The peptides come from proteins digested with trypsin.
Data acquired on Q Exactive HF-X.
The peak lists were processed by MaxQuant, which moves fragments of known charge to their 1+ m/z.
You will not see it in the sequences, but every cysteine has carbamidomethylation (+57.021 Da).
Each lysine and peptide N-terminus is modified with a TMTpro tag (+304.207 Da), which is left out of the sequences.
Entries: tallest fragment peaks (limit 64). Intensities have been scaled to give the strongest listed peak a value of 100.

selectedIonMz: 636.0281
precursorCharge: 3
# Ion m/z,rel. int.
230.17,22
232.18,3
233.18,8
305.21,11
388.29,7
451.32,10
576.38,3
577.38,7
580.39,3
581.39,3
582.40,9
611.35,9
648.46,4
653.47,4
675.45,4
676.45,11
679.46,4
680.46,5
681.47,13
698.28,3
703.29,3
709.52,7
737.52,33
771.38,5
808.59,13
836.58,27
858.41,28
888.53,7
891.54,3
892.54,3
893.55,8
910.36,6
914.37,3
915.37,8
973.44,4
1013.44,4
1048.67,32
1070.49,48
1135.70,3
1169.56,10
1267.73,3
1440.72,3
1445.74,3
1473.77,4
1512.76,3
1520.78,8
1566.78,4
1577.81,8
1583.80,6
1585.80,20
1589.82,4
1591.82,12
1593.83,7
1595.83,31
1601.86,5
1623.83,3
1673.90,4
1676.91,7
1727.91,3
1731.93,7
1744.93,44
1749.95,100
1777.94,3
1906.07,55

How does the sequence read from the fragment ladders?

The precursor has m/z 636.0281 and charge 3+, which gives a neutral mass of 1905.062 Da.

y-ion series, C-terminus onward, starting at 19.018 (water plus a proton):
y1 451.32: +432.30 = K(+304.21)
y2 611.35: +160.03 = C(+57.02)
y3 771.38: +160.03 = C(+57.02)
y4 858.41: +87.03 = S
y5 973.44: +115.03 = D
y6 1070.49: +97.05 = P
y7 1169.56: +99.07 = V
What is left from the last y ion to MH+: 736.51 = K(+304.21) with the terminal +304.21

Starting from a proton (1.007), the b series reads from the N-terminus:
b1 737.52: +736.51 = K(+304.21) with the terminal +304.21
b2 836.58: +99.06 = V
b4 1048.67: +212.09 = perhaps D + P (order unknown)
b5 1135.70: +87.03 = S
Interval from the last b ion to the full peptide (MH+ less H2O): 752.36 = a gap (residues unknown)

The matched peptide reads KVPDSCCK and has a calculated mass of 1905.063 Da.

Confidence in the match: 0.99
Annotation: cleaved tag = 305.21 | y1 = 451.32 | y2 = 611.35 | a1 = 709.52 | b1 = 737.52 | y3 = 771.38 | a2 = 808.59 | b2 = 836.58 | y4 = 858.41 | y5 = 973.44 | b4 = 1048.67 | y6 = 1070.49 | b5 = 1135.70 | y7 = 1169.56 | precursor = 1906.07